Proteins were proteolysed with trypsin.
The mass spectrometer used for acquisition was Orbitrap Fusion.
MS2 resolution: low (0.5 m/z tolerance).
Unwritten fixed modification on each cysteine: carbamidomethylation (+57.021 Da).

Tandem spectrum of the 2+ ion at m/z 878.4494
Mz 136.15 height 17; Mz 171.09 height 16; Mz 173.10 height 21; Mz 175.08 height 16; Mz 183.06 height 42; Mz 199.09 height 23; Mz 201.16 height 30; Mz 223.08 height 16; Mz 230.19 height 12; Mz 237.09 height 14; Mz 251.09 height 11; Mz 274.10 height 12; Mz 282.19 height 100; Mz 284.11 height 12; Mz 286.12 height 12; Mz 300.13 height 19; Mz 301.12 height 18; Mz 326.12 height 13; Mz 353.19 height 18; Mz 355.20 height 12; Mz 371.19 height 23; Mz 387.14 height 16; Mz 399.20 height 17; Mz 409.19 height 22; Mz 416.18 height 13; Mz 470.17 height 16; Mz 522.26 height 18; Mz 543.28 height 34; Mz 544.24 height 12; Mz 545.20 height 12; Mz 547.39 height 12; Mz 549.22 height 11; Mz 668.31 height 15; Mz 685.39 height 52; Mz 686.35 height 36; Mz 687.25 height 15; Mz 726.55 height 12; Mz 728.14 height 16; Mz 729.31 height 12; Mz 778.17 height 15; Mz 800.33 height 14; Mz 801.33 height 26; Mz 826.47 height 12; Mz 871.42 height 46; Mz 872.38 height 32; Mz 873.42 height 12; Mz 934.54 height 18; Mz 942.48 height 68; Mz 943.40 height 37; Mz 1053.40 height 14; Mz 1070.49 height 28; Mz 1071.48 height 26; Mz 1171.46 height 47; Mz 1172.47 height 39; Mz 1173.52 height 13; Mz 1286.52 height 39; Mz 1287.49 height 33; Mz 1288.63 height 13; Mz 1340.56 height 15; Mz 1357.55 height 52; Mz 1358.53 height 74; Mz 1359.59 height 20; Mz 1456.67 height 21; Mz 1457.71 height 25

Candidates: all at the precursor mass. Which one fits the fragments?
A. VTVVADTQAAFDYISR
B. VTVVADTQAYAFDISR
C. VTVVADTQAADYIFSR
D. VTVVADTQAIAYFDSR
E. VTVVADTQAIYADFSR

C.

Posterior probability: 99%
Ions assigned:
- 175.08: y1
- 409.19: y3
- 522.26: y4
- 685.39: y5
- 800.33: y6
- 871.42: y7
- 942.48: y8
- 1070.49: y9
- 1171.46: y10
- 1286.52: y11
- 1357.55: y12
- 1456.67: y13
- 201.16: b2
- 300.13: b3
- 399.20: b4
- 470.17: b5
- 1340.56: y12-NH3
- 183.06: b2-H2O
- 282.19: b3-H2O
- 173.10: a2
- 371.19: a4
- 668.31: b7-H2O or y5-NH3
- 1053.40: b11-H2O or y9-NH3
- 136.15: imm. Y
- 872.38: y7 isotope
- 943.40: y8 isotope
- 1172.47: y10 isotope
- 1287.49: y11 isotope